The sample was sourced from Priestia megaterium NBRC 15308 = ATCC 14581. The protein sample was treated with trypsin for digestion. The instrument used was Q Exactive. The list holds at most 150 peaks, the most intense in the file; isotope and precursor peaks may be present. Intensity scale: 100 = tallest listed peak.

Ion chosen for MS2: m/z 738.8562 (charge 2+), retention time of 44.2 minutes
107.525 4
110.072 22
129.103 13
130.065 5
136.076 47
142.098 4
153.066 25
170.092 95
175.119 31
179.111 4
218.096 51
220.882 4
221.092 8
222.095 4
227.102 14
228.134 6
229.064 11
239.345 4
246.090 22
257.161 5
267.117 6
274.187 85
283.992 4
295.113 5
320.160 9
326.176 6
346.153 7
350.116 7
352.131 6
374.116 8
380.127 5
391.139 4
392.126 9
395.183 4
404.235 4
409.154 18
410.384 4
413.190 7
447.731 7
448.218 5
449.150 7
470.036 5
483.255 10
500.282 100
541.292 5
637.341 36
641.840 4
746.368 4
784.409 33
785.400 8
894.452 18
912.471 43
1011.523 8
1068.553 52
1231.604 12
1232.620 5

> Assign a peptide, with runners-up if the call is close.
  NMYGVQFHPEVR, probability 0.99

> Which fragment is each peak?
immonium H 110.072; immonium Y 136.076; y1+ 175.119; a2+ 218.096; int(YG) 221.092; int(PE) 227.102; int(VQ) 228.134; b2-NH3+ 229.064; b2+ 246.090; y2-NH3+ 257.161; int(MY-CO) 267.117; y2+ 274.187; int(MY) 295.113; int(YGV) 320.160; int(MYG) 352.131; b3-H2O+ 391.139; b3-NH3+ 392.126; b3+ 409.154; int(QFH) 413.190; y7-H2O++ 447.731; int(YGVQ) 448.218; b4-NH3+ 449.150; y4-NH3+ 483.255; y4+ 500.282; y5+ 637.341; y6+ 784.409; y7-H2O+ 894.452; y7+ 912.471; y9+ 1068.553

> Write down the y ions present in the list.
y1, y2, y4, y5, y6, y7 and y9.